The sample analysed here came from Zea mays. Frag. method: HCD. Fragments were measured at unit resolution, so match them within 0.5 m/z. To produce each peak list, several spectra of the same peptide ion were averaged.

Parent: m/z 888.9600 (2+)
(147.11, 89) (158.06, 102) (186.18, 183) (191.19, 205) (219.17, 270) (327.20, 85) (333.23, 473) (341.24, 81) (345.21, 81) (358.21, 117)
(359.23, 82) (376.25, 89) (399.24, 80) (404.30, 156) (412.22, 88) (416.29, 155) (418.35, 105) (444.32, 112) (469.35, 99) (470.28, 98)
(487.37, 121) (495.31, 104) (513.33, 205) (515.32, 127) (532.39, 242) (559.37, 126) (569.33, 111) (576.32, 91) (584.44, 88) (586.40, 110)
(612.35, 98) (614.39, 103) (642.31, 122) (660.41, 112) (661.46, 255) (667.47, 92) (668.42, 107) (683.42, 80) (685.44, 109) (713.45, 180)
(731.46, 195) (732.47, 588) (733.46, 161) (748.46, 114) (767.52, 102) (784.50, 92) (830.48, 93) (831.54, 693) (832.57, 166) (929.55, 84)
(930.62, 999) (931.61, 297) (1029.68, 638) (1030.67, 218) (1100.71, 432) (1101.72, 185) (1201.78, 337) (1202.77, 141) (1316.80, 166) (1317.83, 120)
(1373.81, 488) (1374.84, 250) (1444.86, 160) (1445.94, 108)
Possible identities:
  FANAGDTAVVVAENTAVK: 99%
Modified residues: none
Formula: C77H125N21O27
Calculated mass: 1775.9054 Da
Stretches of unproven order: F1-A2, T15-V17
Marked peaks:
(147.11, 89)[y1] (158.06, 102)[unknown] (186.18, 183)[unknown] (191.19, 205)[a2] (219.17, 270)[b2] (327.20, 85)[unknown] (333.23, 473)[b3] (341.24, 81)[unknown] (345.21, 81)[unknown] (358.21, 117)[unknown]
(359.23, 82)[unknown] (376.25, 89)[a4] (399.24, 80)[unknown] (404.30, 156)[b4] (412.22, 88)[unknown] (416.29, 155)[unknown] (418.35, 105)[y4] (444.32, 112)[b5-NH3] (469.35, 99)[unknown] (470.28, 98)[unknown]
(487.37, 121)[unknown] (495.31, 104)[unknown] (513.33, 205)[unknown] (515.32, 127)[y5-NH3 or y10++] (532.39, 242)[y5] (559.37, 126)[b6-NH3] (569.33, 111)[unknown] (576.32, 91)[b6] (584.44, 88)[unknown] (586.40, 110)[unknown]
(612.35, 98)[unknown] (614.39, 103)[unknown] (642.31, 122)[unknown] (660.41, 112)[b7-NH3] (661.46, 255)[y6] (667.47, 92)[unknown] (668.42, 107)[unknown] (683.42, 80)[unknown] (685.44, 109)[unknown] (713.45, 180)[unknown]
(731.46, 195)[b8-NH3] (732.47, 588)[y7] (733.46, 161)[y7 isotope] (748.46, 114)[b8] (767.52, 102)[unknown] (784.50, 92)[unknown] (830.48, 93)[b9-NH3] (831.54, 693)[y8] (832.57, 166)[y8 isotope] (929.55, 84)[b10-NH3]
(930.62, 999)[y9] (931.61, 297)[y9 isotope] (1029.68, 638)[y10] (1030.67, 218)[y10 isotope] (1100.71, 432)[y11] (1101.72, 185)[y11 isotope] (1201.78, 337)[y12] (1202.77, 141)[y12 isotope] (1316.80, 166)[y13] (1317.83, 120)[y13 isotope]
(1373.81, 488)[y14] (1374.84, 250)[y14 isotope] (1444.86, 160)[y15] (1445.94, 108)[y15 isotope]